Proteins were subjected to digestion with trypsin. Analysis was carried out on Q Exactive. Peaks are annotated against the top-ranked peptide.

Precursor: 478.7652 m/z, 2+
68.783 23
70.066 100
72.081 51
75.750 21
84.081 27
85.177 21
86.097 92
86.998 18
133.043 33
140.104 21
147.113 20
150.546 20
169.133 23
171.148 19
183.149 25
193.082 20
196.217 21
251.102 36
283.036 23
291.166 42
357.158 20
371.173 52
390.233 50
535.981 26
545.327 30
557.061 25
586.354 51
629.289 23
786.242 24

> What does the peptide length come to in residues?
Its length is 9 residues.

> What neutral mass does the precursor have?
Computed: 955.516 Da. Method: (m/z − 1.00728) × 2.

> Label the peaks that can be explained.
- 147.113: y1
- 291.166: y3
- 390.233: y4
- 586.354: y6
- 371.173: b3
- 133.043: a1
- 70.066: imm P
- 72.081: imm V
- 84.081: imm K-17
- 86.097: imm L/I

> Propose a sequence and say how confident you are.
C(cam)PIPVVSGK
Probability: 0.98

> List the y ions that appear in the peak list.
y1, y3, y4 and y6.